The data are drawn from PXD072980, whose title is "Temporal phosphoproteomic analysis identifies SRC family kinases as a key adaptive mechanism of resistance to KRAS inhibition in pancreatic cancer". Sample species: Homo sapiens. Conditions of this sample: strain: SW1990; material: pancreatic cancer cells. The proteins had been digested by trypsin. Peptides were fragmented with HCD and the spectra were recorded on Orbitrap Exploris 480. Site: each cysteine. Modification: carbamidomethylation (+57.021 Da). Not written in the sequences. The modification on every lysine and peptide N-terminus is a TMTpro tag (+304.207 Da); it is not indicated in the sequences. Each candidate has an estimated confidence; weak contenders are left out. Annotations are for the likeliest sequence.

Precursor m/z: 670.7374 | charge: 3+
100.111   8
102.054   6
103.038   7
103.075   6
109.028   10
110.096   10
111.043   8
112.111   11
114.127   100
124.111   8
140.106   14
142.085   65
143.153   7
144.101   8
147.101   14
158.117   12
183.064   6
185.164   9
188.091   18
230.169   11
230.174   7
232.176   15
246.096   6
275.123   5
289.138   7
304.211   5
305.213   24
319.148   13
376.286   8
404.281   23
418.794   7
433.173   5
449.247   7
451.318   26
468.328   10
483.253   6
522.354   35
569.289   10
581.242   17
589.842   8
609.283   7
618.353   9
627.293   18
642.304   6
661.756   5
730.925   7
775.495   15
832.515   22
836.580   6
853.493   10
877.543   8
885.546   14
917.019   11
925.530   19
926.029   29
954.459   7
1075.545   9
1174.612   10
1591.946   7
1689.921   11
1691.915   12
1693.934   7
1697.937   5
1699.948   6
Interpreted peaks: 451.32 [y1 +K], 522.35 [y2 +A], 775.50 [y5 +PGV], 832.52 [y6 +G], 1075.55 [y7 +Y[+79.9663]], 1174.61 [y8 +V], 404.28 [b1 +V], 836.58 [b2 +K], 418.79 [b2 2+], 468.33 [b3 2+ +V], 589.84 [b4 2+ +Y[+79.9663]], 618.35 [b5 2+ +G], 376.29 [a1], 305.21 [tag ion]
Top hit: VKVY[+79.9663]GPGVAK (99%)
Modifications: phosphorylation on Y4
Chemical formula: C72[13C]21H156N15[15N]6O24P
Precursor error: +0.4 ppm
Matched intensity: 25%
Protein: Filamin-A (FLNA, P21333)
Position in protein: 772-781
Measured neutral mass: 2009.190 Da
Order not fixed by the main ion series: P6-V8